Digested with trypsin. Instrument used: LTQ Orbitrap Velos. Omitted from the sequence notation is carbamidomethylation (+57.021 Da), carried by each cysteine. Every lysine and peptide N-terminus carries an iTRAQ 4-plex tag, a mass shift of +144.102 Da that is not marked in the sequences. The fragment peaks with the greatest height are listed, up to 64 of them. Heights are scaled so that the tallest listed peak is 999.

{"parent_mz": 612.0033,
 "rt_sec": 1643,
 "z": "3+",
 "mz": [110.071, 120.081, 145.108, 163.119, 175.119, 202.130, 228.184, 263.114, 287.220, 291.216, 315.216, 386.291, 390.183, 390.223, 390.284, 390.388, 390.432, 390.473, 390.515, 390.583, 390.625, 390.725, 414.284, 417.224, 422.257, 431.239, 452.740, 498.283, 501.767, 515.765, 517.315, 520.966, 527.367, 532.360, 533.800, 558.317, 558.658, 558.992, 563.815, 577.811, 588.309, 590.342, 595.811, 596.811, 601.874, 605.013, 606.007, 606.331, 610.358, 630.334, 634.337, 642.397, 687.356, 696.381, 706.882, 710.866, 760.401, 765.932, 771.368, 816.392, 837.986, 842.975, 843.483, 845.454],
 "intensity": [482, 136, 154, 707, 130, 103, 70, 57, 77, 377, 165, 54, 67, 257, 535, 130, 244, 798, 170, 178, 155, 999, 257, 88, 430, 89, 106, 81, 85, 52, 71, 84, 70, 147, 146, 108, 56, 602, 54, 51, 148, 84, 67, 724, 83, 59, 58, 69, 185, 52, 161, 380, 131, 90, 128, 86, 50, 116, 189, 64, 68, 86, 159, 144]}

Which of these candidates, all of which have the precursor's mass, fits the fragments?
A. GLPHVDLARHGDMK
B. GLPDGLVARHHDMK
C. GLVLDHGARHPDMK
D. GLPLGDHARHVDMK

(C)

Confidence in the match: 99%
What each peak is: H immonium at 110.071, tag ion at 145.108, b1 at 202.130, a2 at 287.220, y1 at 291.216, b2 at 315.216, a3 at 386.291, b3 at 414.284, y2 at 422.257, b4 at 527.367, y9^2+ at 596.811, precursor-H2O^3+ at 606.007, precursor-NH3^3+ at 606.331, y4 at 634.337, b5 at 642.397, b12^2+ at 706.882, y11^2+ at 710.866, y12^2+ at 760.401